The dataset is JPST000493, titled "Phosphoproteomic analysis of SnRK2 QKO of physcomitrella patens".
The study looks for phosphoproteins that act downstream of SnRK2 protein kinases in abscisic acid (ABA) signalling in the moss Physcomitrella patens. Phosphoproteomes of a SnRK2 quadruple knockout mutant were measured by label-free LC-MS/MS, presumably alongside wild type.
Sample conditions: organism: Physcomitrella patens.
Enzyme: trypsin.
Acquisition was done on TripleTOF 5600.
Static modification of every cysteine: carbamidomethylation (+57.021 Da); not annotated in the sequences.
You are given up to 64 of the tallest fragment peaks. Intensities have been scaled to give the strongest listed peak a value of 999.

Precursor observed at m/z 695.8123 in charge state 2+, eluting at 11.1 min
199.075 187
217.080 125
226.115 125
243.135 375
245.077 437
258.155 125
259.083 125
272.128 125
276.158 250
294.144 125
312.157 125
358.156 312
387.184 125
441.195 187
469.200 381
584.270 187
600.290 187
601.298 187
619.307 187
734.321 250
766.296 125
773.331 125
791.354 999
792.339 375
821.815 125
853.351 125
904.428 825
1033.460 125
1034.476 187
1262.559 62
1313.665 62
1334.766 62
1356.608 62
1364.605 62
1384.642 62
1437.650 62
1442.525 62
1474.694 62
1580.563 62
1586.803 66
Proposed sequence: EDLELGDEDEVK (65%); EDLELGDVDEEK (15%); anything else (20%)
The fragments do not clearly separate these candidates.
Precursor neutral mass: 1389.610 Da
Peak labels, taking the likeliest candidate: 791.35 (y7) | 904.43 (y8) | 245.08 (b2) | 469.20 (b4-H2O) | 243.14 (internal-LE) | 358.16 (b3) | 734.32 (y6) | 600.29 (b5) | 217.08 (a2) | 773.33 (y7-H2O) | 1033.46 (y9)